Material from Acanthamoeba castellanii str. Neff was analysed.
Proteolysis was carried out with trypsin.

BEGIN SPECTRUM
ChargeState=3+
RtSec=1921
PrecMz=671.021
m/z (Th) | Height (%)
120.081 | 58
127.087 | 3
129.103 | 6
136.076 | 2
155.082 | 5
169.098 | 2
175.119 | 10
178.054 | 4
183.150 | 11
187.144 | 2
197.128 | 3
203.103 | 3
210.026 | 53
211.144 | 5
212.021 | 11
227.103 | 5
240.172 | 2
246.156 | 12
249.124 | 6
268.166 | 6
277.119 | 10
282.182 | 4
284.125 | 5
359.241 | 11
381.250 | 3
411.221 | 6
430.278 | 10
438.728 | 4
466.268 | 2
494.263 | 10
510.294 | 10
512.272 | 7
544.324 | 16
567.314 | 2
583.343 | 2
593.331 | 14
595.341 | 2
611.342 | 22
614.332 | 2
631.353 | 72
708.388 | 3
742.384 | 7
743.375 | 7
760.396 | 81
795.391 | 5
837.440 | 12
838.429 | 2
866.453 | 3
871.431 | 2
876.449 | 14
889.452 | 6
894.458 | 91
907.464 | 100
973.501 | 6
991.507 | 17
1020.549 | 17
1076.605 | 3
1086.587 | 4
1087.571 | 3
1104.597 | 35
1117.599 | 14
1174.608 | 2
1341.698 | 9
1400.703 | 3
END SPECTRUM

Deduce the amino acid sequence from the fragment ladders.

Given a precursor m/z of 671.021 and a charge of 3+, the neutral mass equals 2010.041 Da.

y series | from C-terminus | start H2O + H+ (19.018):
y1 175.119: +156.101 = R
y2 246.156: +71.037 = A
y3 359.241: +113.085 = L/I
y4 430.278: +71.037 = A
y5 544.324: +114.046 = N
y6 631.353: +87.029 = S
y7 760.396: +129.043 = E
y8 907.464: +147.068 = F
y9 1020.549: +113.085 = L/I
y10 1117.599: +97.050 = P
MH+ minus the last y ion: 893.45 = a stretch of undetermined residues

Reading the b ions from the N-terminus, with a proton (1.007) as the start:
b2 197.128: +196.121 = perhaps P + V (order unknown)
b3 268.166: +71.038 = A
b4 381.250: +113.084 = L/I
b5 510.294: +129.044 = E
b6 611.342: +101.048 = T
b7 708.388: +97.046 = P
b8 837.440: +129.052 = E
b9 894.458: +57.018 = G
b10 991.507: +97.049 = P
b11 1104.597: +113.090 = L/I

These singly charged ions give only part of the sequence: [196.121]ALETPEGPLFESNALAR. L stands for leucine or isoleucine, which have the same mass.

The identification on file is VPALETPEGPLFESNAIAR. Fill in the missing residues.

VP accounts for the 196.121 gap (calc. 196.121).
Calculated mass 2010.042 Da; observed 2010.041 Da.

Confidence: 98%
What each peak is: 120.08 imm. F | 127.09 int. GP-CO | 155.08 int. GP | 169.10 int. PA | 175.12 y1 | 183.15 int. PL-CO | 197.13 b2 | 211.14 int. PL | 227.10 int. PE | 240.17 a3 | 246.16 y2 | 249.12 int. FE-CO | 268.17 b3 | 277.12 int. FE | 282.18 int. PAL | 284.13 int. PEG | 359.24 y3 | 381.25 b4 | 430.28 y4 | 494.26 int. PEGPL | 510.29 b5 | 512.27 int. PALET | 544.32 y5 | 583.34 a6 | 593.33 b6-H2O | 611.34 b6 | 614.33 y6-NH3 | 631.35 y6 | 708.39 b7 | 742.38 y7-H2O | 743.38 y7-NH3 | 760.40 y7 | 837.44 b8 | 876.45 b9-H2O | 889.45 y8-H2O | 894.46 b9 | 907.46 y8 | 973.50 b10-H2O | 991.51 b10 | 1020.55 y9 | 1076.61 a11 | 1086.59 b11-H2O | 1104.60 b11 | 1117.60 y10